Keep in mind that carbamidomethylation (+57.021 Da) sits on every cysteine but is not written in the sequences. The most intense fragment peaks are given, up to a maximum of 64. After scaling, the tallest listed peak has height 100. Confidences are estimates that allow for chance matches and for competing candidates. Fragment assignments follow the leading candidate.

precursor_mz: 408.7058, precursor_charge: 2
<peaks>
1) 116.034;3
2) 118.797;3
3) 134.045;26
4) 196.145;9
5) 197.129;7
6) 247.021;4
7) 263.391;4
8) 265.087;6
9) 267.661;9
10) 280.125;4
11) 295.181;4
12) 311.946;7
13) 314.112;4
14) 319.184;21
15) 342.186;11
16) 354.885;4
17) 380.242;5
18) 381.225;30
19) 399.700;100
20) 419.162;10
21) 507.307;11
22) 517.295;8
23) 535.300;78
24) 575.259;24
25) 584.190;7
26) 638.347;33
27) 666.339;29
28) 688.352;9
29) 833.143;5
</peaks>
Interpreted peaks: 134.045 y1 +D | 265.087 y2 +M | 419.162 y4 +PG | 575.259 y5 +R | 688.352 y6 +L | 342.186 b6++ | 116.034 y1-H2O | 380.242 b3-H2O | 381.225 b3-NH3 | 535.300 b5-NH3 | 267.661 b5-H2O++ | 666.339 b6-NH3 | 399.700 prec-H2O++
Top hit: QLRPGMD
Posterior probability: 99%
Competing matches: none found
Modifications: none | Monoisotopic mass: 815.3960 Da | Explained intensity: 72% | Cleavages seen: 5 of 6 | Taxon: Homo sapiens | Order not shown by the fragments: P4-G5

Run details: Sampled organism(s): Homo sapiens. These are HCD spectra.